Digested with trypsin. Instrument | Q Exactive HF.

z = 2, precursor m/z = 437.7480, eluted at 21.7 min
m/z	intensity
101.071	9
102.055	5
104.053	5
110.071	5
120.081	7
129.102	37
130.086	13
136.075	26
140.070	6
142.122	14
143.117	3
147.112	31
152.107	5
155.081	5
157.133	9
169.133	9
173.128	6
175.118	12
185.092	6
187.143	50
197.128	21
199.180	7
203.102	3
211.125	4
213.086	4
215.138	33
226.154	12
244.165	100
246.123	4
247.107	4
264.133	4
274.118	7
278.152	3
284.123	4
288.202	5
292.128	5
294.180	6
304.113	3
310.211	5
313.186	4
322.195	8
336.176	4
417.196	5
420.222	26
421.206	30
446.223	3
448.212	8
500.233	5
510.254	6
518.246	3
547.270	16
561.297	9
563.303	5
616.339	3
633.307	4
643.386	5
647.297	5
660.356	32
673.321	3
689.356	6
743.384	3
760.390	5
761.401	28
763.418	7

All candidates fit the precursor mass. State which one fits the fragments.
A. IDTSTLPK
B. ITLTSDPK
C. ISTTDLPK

Pick B, ITLTSDPK.

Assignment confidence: 0.99
Ions assigned: 129.102: y1-18, 130.086: y1-17, 147.112: y1, 185.092: DP-28 internal, 187.143: a2, 197.128: b2-18, 213.086: DP internal, 215.138: b2, 226.154: y2-18, 244.165: y2, 304.113: TSD internal, 310.211: b3-18, 417.196: LTSD internal, 446.223: y4, 547.270: y5, 660.356: y6, 743.384: y7-18, 761.401: y7